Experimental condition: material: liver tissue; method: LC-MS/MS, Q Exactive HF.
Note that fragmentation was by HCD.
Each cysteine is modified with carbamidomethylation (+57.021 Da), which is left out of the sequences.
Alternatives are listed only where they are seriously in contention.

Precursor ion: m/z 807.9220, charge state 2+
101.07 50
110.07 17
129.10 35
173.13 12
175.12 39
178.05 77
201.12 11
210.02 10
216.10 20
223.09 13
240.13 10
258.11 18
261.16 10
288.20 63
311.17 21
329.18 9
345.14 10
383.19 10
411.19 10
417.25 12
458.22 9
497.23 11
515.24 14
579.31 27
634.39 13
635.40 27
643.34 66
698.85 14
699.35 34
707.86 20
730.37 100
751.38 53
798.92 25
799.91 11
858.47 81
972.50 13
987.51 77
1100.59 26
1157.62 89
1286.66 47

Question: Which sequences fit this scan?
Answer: LSQEGLEKSPEEIR
Est. probability: 99%
Competing matches: none close

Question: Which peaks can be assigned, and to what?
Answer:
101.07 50 immonium Q
110.07 17 ?
129.10 35 ?
173.13 12 a2
175.12 39 y1
178.05 77 ?
201.12 11 b2
210.02 10 ?
216.10 20 internal SQ
223.09 13 ?
240.13 10 ?
258.11 18 internal QE
261.16 10 ?
288.20 63 y2
311.17 21 b3-H2O
329.18 9 b3
345.14 10 internal SQE
383.19 10 ?
411.19 10 ?
417.25 12 y3
458.22 9 b4
497.23 11 b5-H2O
515.24 14 b5
579.31 27 y10++
634.39 13 ?
635.40 27 ?
643.34 66 y5
698.85 14 y12-H2O++
699.35 34 y12-NH3++
707.86 20 y12++
730.37 100 y6
751.38 53 y13++
798.92 25 p-H2O++
799.91 11 ?
858.47 81 y7
972.50 13 b9
987.51 77 y8
1100.59 26 y9
1157.62 89 y10
1286.66 47 y11

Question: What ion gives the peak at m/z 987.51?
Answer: m/z 987.51 represents y8, namely the last 8 residues (EKSPEEIR), charge 1+.

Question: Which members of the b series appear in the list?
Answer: b2, b3, b4, b5 and b9.